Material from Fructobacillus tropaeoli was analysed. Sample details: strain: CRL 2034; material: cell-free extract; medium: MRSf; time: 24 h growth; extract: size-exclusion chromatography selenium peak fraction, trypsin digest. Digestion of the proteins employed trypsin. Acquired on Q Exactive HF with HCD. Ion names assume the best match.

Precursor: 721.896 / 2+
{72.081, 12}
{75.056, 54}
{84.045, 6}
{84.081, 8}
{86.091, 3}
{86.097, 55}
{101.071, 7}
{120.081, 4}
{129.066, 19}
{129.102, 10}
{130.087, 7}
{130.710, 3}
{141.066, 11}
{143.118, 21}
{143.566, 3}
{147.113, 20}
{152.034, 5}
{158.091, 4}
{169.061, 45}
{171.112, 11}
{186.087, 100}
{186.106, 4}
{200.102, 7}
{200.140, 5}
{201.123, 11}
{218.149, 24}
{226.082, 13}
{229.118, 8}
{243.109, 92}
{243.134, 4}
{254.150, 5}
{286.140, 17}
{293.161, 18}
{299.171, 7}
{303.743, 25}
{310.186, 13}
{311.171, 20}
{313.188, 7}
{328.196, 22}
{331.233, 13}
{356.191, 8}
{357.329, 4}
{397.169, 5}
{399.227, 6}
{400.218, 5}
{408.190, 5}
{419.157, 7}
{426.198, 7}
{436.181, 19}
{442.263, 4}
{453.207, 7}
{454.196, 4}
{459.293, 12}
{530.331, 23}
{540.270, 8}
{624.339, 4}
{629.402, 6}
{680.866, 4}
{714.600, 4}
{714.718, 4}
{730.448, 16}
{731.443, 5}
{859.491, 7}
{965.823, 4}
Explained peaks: 72.08 is immonium V, 84.05 is immonium E-H2O, 84.08 is immonium K-NH3, 86.10 is immonium L/I, 101.07 is immonium Q, 129.10 is y1-H2O, 130.09 is y1-NH3, 143.12 is GI-CO internal, 147.11 is y1, 158.09 is a2, 169.06 is b2-NH3, 171.11 is GI internal, 186.09 is b2, 200.10 is AQ internal, 200.14 is y2-H2O, 201.12 is y2-NH3, 218.15 is y2, 226.08 is b3-NH3, 229.12 is ID internal, 243.11 is b3, 243.13 is LE internal, 286.14 is GID internal, 299.17 is QGI internal, 313.19 is AQI internal, 328.20 is a4, 331.23 is y3, 356.19 is b4, 399.23 is GIDL internal, 400.22 is TVAQ internal, 442.26 is y4-NH3, 453.21 is b5-H2O, 454.20 is b5-NH3, 459.29 is y4, 530.33 is y5, 629.40 is y6, 730.45 is y7, 859.49 is y8
Proposed sequence: GQGIDLETVAQIAK 0.99
PTMs: none
Elemental formula: C62H107N17O22
Theoretical neutral mass: 1441.7777 Da
Bonds covered: 11 of 13
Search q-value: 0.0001
Order not shown by the fragments: G1-Q2, D5-L6